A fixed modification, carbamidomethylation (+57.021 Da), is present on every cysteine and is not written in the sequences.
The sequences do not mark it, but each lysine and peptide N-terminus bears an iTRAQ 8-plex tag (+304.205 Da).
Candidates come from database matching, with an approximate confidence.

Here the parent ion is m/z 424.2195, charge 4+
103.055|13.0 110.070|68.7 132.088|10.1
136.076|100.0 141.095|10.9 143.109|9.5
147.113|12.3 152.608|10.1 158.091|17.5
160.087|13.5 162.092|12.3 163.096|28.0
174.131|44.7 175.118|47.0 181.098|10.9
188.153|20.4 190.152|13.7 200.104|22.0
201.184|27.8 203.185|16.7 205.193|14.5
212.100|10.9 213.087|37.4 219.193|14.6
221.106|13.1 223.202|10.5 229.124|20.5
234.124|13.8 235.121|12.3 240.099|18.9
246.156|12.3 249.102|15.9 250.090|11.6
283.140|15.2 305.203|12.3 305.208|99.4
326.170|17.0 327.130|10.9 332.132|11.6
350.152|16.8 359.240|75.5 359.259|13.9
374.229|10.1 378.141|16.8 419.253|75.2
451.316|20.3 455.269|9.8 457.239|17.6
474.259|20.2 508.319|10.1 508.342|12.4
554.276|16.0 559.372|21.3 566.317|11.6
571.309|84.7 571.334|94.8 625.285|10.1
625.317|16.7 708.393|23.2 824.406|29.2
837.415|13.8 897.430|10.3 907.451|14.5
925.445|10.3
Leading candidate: NFYQEHPDLAR
Estimated confidence: 0.99
Calculated mass: 1692.8527 Da
Error: -2.2 ppm
Explained intensity: 46%
Cleavages seen: 9 of 10
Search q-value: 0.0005
Species: Felis catus
Residues whose order the peaks leave open: Y3-Q4
Fragment annotation:
mz,ion
110.070,Imm-H
136.076,Imm-Y
158.091,y1-NH3
175.118,y1
229.124,y4-NH3++
246.156,y2
305.208,intact tag
326.170,internal PDL
359.240,y3
419.253,b1
457.239,y4-NH3
474.259,y4
566.317,b2
571.309,y5
708.393,y6
837.415,y7

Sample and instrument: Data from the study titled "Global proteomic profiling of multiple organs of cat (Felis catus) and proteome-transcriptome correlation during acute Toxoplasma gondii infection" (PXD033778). Sample: Felis catus. The sample: time: 7 days post-infection. Protein digestion was performed with trypsin. The experiment used TripleTOF 5600 as its mass spectrometer.